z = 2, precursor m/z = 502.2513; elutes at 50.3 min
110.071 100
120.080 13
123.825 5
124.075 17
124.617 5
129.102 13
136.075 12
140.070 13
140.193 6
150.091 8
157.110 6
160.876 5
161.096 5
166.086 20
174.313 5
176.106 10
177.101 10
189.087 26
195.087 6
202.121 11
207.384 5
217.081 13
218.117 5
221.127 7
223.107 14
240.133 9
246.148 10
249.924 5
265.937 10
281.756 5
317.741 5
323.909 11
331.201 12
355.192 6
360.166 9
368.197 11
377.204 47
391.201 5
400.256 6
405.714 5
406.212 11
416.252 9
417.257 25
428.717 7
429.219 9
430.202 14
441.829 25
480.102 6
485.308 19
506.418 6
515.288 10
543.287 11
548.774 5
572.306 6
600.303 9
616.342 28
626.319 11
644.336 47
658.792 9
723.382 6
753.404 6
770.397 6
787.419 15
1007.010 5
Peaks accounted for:
m/z 110.07: imm. H
m/z 644.34: b6+
m/z 616.34: a6+
m/z 189.09: a2+
m/z 166.09: y1+
m/z 787.42: y7+
m/z 430.20: b4+
m/z 223.11: y2+
m/z 120.08: imm. F
m/z 217.08: b2+
m/z 543.29: b5+
m/z 626.32: b6-H2O+
m/z 360.17: y3+
m/z 770.40: y7-NH3+
m/z 391.20: b7++
Interpretation: SEGRITHGF [almost certain]
Theoretical neutral mass: 1002.4883 Da | Error: -0.2 ppm | Intensity explained: 41% | Cleavages seen: 6 of 8 | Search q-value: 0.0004 | From protein: CCR4-NOT transcription complex subunit 6-like (CNOT6L, Q96LI5) | Location: 456-464 | Measured neutral mass: 1002.488 Da

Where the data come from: The sample comes from Homo sapiens. Cell lysis, HLA class I capture with W6/32 or HLA-DR capture with L243 on Protein A Sepharose, acetic acid elution, MWCO filtration, C18 StageTip desalting; nanoLC-MS/MS on in-house C18 columns, Orbitrap Elite (patients) or Fusion Lumos (cell lines). Recorded for this sample: material: peripheral blood mononuclear cells; clinical group: acute myeloid leukemia; extract: HLA-bound peptides (immunoprecipitation). Keep in mind that nobody digested this sample with a protease before measuring it. Fragmented by HCD.